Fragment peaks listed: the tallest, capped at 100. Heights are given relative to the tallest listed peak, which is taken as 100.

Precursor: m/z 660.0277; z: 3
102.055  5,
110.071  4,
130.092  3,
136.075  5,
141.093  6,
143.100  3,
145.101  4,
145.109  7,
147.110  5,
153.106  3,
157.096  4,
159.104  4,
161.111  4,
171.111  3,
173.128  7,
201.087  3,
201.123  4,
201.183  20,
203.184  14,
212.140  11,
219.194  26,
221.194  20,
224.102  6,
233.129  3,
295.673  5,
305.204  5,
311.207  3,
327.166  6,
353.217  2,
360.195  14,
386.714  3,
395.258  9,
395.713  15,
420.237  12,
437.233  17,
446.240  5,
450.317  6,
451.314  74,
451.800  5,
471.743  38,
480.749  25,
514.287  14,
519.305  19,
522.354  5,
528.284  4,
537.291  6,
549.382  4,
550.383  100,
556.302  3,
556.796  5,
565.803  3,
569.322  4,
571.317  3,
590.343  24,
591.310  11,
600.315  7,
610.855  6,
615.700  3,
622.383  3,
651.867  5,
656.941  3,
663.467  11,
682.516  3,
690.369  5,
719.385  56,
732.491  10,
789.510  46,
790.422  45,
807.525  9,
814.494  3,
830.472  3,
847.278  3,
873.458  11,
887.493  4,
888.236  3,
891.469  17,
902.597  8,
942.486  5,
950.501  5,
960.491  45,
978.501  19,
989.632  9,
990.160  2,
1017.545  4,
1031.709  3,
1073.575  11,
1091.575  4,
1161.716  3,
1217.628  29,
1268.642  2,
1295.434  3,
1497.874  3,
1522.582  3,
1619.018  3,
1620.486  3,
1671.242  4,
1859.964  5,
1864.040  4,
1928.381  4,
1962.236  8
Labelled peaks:
102.055: imm E
171.111: internal-VA
173.128: internal-SL-CO
201.087: internal-AE
201.123: internal-SL
395.258: y5-H3PO4++
420.237: b1
451.314: y1
451.800: y6-H3PO4++
519.305: b2
550.383: y2
590.343: b3
663.467: y3
719.385: b4
732.491: y4-H3PO4
789.510: y5-H3PO4
790.422: b5
830.472: y4
873.458: b6-H2O
887.493: y5
891.469: b6
902.597: y6-H3PO4
950.501: a7
960.491: b7-H2O
978.501: b7
989.632: y7-H3PO4
1073.575: b8-H2O
1091.575: b8
1161.716: y9-H3PO4
1217.628: b10-H3PO4
Candidate sequences:
1. [+304.2054]-DVAEATSLGS[+79.9663]IVK[+304.2054]: 99%
PTMs: an iTRAQ 8-plex tag on the N-terminus, phosphorylation on S10 and an iTRAQ 8-plex tag on K13 | Chemical formula: C69[13C]14H145N20[15N]2O30P | Calculated mass: 1977.0645 Da | Error: -1.6 ppm | Explained intensity: 56% | Cleavages seen: 12 of 12 | Neutral mass: 1977.061 Da

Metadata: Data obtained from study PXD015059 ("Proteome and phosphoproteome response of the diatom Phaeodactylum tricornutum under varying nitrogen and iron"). Taxonomy: Phaeodactylum tricornutum. Experimental condition: material: cells; fraction: fraction 1. Instrument of acquisition: LTQ Orbitrap Velos.